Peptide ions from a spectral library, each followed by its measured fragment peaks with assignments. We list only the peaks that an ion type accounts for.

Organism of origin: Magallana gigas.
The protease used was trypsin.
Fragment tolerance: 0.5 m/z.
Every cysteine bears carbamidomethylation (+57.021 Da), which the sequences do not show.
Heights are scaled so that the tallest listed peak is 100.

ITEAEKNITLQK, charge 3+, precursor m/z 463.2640
m/z = 187.1 | int = 6 | ion = a2
m/z = 215.1 | int = 9 | ion = b2
m/z = 388.3 | int = 3 | ion = y3
m/z = 414.3 | int = 16 | ion = y7-NH3(2+) or y7-H2O(2+)
m/z = 450.4 | int = 5 | ion = b8(2+)
m/z = 457.4 | int = 24 | ion = p-H2O(3+)
m/z = 487.3 | int = 4 | ion = y8(2+)
m/z = 489.3 | int = 8 | ion = y4
m/z = 522.9 | int = 12 | ion = y9(2+)
m/z = 578.5 | int = 13 | ion = y10-H2O(2+)
m/z = 587.5 | int = 100 | ion = y10(2+)
m/z = 602.3 | int = 4 | ion = y5
m/z = 621.4 | int = 3 | ion = b11(2+)
m/z = 638.0 | int = 48 | ion = y11(2+)
Conf.: 0.99

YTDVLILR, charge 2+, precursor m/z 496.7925
m/z = 237.2 | int = 17 | ion = a2
m/z = 265.2 | int = 25 | ion = b2
m/z = 288.3 | int = 11 | ion = y2
m/z = 362.3 | int = 4 | ion = b3-H2O
m/z = 380.2 | int = 10 | ion = b3
m/z = 401.3 | int = 27 | ion = y3
m/z = 451.3 | int = 14 | ion = a4
m/z = 479.3 | int = 30 | ion = b4
m/z = 480.3 | int = 6 | ion = b4 isotope
m/z = 487.8 | int = 77 | ion = p-H2O(2+)
m/z = 514.3 | int = 51 | ion = y4
m/z = 515.4 | int = 6 | ion = y4 isotope
m/z = 592.3 | int = 14 | ion = b5
m/z = 613.5 | int = 14 | ion = y5
m/z = 705.4 | int = 8 | ion = b6
m/z = 728.5 | int = 100 | ion = y6
m/z = 729.5 | int = 17 | ion = y6 isotope
m/z = 818.4 | int = 4 | ion = b7
m/z = 829.5 | int = 9 | ion = y7
Conf.: 0.99